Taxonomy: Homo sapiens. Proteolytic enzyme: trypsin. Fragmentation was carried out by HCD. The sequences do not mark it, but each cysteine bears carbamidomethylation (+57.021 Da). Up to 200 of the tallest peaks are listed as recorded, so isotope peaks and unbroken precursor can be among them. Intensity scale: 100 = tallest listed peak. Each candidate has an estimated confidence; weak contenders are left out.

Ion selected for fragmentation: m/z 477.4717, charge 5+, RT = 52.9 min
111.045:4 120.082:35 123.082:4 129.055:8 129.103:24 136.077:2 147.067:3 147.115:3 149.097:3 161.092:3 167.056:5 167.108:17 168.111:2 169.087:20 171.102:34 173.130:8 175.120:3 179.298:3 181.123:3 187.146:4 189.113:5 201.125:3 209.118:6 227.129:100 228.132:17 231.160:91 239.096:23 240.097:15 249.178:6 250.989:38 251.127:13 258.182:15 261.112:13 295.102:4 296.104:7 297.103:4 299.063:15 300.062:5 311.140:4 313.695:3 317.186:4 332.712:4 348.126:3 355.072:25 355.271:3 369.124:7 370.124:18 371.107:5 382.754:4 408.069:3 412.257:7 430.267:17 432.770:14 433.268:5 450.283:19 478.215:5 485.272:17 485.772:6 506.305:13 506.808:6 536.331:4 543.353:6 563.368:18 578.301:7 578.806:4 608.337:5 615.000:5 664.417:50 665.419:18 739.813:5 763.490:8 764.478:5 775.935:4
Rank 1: STKLITEDKEGGLFTVTLFRK
How sure: confident, 99%
Chemical formula: C108H179N27O33; Calculated mass: 2382.3159 Da; Error: +2.6 ppm; Share of listed intensity explained: 29%; Source protein: V-type proton ATPase subunit C 2 (ATP6V1C2, Q8NEY4); Protein positions: 211-231; Protein's organism: Homo sapiens; Precursor neutral mass: 2382.322 Da; Residues the ladder does not order: S1-K3, T6-L13, F19-R20
Explained peaks:
- 147.115: y1
- 450.283: y3
- 563.368: y4
- 664.417: y5
- 332.712: y5(2+)
- 763.490: y6
- 432.770: y7(2+)
- 506.305: y8(2+)
- 317.186: b3
- 430.267: b4
- 543.353: b5
- 129.103: y1-H2O
- 412.257: b4-H2O
- 313.695: b6-H2O(2+)
- 161.092: a2
- 355.271: int KLI
- 120.082: imm. F
- 433.268: y7(2+) isotope
- 506.808: y8(2+) isotope
- 665.419: y5 isotope